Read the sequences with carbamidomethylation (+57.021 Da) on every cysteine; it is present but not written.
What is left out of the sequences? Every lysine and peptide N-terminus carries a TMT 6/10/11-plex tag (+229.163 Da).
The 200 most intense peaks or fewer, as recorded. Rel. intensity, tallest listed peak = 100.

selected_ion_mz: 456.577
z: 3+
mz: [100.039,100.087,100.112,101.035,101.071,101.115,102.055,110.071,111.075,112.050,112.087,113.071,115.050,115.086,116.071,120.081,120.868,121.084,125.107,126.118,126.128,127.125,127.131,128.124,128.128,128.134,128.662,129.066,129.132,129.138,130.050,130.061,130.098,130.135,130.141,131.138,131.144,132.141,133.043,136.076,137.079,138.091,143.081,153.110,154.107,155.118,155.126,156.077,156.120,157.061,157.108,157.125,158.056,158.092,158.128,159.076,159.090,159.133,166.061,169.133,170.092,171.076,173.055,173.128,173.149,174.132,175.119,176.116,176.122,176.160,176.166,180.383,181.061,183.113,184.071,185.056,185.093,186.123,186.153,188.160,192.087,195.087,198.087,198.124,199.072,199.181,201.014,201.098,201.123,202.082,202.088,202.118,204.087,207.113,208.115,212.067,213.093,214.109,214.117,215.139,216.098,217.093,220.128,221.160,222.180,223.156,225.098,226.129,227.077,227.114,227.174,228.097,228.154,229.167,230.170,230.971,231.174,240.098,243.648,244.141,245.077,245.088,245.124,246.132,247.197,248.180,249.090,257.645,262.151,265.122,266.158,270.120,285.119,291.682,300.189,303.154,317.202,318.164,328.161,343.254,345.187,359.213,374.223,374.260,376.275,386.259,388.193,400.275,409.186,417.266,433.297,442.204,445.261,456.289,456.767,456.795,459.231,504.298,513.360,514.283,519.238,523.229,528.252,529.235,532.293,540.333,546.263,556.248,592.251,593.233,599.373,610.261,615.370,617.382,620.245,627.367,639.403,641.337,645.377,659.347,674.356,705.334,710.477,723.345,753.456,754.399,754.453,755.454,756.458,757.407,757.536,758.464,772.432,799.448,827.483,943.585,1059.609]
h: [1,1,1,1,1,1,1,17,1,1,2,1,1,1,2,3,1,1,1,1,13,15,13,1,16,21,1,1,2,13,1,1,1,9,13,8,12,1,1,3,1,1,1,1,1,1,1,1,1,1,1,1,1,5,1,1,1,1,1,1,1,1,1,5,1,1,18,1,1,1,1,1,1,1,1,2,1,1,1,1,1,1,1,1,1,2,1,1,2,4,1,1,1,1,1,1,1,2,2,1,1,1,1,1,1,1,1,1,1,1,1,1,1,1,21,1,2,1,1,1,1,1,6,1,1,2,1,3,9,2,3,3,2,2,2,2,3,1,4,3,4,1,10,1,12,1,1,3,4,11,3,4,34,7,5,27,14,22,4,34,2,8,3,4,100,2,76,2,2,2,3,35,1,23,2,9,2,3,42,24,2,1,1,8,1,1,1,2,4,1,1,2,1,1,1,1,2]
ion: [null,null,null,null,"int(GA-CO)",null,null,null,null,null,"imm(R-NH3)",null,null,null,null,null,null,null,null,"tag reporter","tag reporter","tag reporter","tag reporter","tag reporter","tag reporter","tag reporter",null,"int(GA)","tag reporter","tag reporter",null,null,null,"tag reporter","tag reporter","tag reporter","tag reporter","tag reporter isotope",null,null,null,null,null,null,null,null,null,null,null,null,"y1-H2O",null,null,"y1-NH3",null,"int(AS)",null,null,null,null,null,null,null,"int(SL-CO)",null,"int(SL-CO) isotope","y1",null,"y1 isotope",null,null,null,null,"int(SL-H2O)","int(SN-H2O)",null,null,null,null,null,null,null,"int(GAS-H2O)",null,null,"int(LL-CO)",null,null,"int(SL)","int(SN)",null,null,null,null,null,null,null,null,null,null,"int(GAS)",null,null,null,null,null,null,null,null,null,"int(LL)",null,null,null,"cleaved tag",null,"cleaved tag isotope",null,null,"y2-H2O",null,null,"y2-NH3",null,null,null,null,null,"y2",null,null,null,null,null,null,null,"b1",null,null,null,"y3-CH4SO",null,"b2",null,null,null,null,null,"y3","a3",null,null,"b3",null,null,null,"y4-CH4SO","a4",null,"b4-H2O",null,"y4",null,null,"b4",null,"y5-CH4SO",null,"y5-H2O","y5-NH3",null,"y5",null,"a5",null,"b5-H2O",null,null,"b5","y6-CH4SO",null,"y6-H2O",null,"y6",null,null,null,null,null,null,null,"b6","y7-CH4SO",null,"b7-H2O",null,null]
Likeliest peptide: SGASLLSNM(ox)SR (confidence 0.99)
Formula: C52[13C]4H99N16[15N]O20S | Calculated monoisotopic mass: 1366.7078 Da | Bonds covered: 10 of 10 | From protein: Plakophilin-1 (PKP1, Q13835) | Measured neutral mass: 1366.709 Da | Order not shown by the fragments: none

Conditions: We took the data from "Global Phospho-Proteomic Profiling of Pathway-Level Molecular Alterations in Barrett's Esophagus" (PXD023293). The sample was prepared from Homo sapiens. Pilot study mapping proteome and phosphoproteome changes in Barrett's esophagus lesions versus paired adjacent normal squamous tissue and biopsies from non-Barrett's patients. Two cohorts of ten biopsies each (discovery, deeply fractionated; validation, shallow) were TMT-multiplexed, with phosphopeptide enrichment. Sample details: material: esophageal biopsy; multiplexed: Barrett's esophagus, paired adjacent normal and non-Barrett's control biopsies. The sample was digested using trypsin. MS used: Q Exactive HF-X. Note that fragments of known charge are reported as if singly charged.